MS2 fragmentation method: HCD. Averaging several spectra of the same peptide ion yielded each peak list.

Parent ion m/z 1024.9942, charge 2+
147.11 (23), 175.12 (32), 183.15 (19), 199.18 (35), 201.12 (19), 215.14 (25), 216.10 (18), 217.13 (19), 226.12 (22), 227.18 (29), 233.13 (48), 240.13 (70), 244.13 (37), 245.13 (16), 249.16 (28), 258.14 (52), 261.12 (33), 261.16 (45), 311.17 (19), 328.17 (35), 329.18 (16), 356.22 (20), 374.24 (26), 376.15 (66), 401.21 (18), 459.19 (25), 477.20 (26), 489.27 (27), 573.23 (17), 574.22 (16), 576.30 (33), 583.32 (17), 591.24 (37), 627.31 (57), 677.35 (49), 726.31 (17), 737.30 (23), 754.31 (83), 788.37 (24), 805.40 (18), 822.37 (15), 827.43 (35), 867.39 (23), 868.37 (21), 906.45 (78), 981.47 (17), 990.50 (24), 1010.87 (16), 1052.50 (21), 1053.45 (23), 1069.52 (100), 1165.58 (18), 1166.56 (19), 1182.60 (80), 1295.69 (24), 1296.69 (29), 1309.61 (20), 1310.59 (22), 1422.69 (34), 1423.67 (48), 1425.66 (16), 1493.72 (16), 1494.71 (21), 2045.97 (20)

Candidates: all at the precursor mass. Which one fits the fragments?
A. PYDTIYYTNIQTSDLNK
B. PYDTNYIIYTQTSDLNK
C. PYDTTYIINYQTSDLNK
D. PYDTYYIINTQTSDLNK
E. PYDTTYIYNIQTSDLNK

(B)

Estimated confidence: fairly high, 85%
Could also be: PYDTNYLIYTQTSDLNK - very low, 10%
Identified fragments (first sequence):
ion	m/z
y1	147.11
int. II-CO	199.18
int. TN	216.10
int. II	227.18
a2	233.13
y2-NH3	244.13
b2	261.12
y2	261.16
y3	374.24
b3	376.15
b4-H2O	459.19
b4	477.20
y4	489.27
b5-H2O	573.23
y5	576.30
b5	591.24
y6	677.35
a6	726.31
b6	754.31
y7-NH3	788.37
y7	805.40
b7	867.39
y8	906.45
y9-NH3	1052.50
y9	1069.52
y10-NH3	1165.58
y10	1182.60
y11	1295.69
y11+i	1296.69